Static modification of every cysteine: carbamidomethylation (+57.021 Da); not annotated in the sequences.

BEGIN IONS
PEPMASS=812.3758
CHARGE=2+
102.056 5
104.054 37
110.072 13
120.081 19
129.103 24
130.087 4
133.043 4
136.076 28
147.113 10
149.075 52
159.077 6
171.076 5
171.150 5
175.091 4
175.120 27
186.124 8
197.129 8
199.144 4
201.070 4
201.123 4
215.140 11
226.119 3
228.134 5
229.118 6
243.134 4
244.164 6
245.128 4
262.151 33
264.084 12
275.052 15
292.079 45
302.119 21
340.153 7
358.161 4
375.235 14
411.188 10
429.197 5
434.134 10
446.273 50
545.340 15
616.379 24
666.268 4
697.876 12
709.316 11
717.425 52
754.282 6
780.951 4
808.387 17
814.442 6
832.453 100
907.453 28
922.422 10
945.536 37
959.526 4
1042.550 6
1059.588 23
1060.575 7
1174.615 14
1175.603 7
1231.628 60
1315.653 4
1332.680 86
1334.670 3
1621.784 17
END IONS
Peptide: MCTGDNLDTAVAISR - very strong
Modifications: only the fixed ones
Monoisotopic mass: 1622.7392 Da
Intensity explained: 62%
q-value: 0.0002
Precursor neutral mass: 1622.737 Da
Order not fixed by the main ion series: M1-C2
Labelled peaks: 832.45 = y8; 1332.68 = y13; 1231.63 = y12; 717.43 = y7; 446.27 = y4; 292.08 = b2; 945.54 = y9; 104.05 = Imm-M; 262.15 = y2; 175.12 = y1; 616.38 = y6; 1059.59 = y10; 545.34 = y5; 375.24 = y3; 1174.62 = y11; 264.08 = a2; 434.13 = int. CTGD; 1042.55 = y10-NH3; 159.08 = int. TG; 229.12 = int. LD; 814.44 = y8-H2O; 228.13 = int. NL; 1315.65 = y13-NH3; 133.04 = Imm-C(cam); 201.12 = int. IS; 245.13 = y2-NH3

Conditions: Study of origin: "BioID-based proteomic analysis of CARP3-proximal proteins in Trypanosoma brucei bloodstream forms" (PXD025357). This one is from Trypanosoma brucei. The study asks which proteins lie close to the flagellar tip protein CARP3, which is needed for social motility and tsetse fly salivary gland colonization in Trypanosoma brucei. Experimental condition: material: cells; time: bloodstream form. Peptides were produced with trypsin as the protease. The measurements were made on Q Exactive. Peaks come from MaxQuant's processed lists, in which most multiply charged fragments are given as 1+.